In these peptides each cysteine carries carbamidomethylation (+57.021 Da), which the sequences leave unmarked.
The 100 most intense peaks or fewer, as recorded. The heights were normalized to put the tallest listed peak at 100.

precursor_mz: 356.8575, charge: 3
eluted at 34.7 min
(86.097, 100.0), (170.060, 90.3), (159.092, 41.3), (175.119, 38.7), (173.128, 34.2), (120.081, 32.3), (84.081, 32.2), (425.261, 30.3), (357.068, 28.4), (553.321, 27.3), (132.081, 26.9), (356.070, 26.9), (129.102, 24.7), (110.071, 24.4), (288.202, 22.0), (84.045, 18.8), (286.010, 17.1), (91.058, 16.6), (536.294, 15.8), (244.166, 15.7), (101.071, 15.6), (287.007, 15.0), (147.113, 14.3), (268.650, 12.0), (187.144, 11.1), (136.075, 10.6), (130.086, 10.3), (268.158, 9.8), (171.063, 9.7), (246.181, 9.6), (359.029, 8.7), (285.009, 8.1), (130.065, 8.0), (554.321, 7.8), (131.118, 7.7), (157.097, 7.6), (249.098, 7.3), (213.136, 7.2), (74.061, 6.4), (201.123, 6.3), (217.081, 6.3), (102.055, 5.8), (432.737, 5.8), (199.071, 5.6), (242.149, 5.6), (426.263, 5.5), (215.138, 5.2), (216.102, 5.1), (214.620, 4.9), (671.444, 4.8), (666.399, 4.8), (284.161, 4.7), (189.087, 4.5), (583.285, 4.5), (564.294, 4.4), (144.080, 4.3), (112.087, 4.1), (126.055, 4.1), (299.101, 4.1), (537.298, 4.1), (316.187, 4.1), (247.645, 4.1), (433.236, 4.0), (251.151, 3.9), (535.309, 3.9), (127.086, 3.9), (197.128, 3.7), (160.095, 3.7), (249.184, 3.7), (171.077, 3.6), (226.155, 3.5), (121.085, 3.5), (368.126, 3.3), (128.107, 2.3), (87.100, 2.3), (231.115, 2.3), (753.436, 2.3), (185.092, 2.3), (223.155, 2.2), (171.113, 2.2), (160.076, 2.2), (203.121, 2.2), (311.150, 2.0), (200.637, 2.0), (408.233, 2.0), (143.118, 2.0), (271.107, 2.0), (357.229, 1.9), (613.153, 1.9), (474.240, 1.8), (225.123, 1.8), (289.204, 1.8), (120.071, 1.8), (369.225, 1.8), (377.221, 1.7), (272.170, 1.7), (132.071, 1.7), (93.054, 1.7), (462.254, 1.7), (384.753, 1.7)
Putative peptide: WESIQHLR (almost certain, 99%)
Mods: none; Calculated monoisotopic mass: 1067.5512 Da; Bonds covered: 6 of 7; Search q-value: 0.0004; Protein match: Uncharacterized protein (DPMN_159604, A0A9D4IQV8); Protein positions: 198-205; Species: Dreissena polymorpha; Precursor neutral mass: 1067.551 Da; Order not fixed by the main ion series: W1-E2
Labelled peaks: E-18 immonium at 84.045 | L/I immonium at 86.097 | L/I immonium M+1 at 87.100 | Q immonium at 101.071 | E immonium at 102.055 | H immonium at 110.071 | R-17 immonium at 112.087 | W immonium at 159.092 | W immonium M+1 at 160.095 | y1 at 175.119 | y3^2 at 213.136 | y4-17^2 at 268.650 | y2 at 288.202 | y2 M+1 at 289.204 | y6^2 at 377.221 | y3-17 at 408.233 | y3 at 425.261 | y3 M+1 at 426.263 | y7-18^2 at 432.737 | y7-18^2 M+1 at 433.236 | y4-18 at 535.309 | y4-17 at 536.294 | y4-17 M+1 at 537.298 | y4 at 553.321 | y4 M+1 at 554.321 | y5 at 666.399 | y6 at 753.436

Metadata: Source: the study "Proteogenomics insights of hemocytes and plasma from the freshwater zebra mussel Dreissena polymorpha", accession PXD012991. The sample was obtained from Dreissena polymorpha. Peptides were produced with trypsin as the protease. Data were collected on Q Exactive.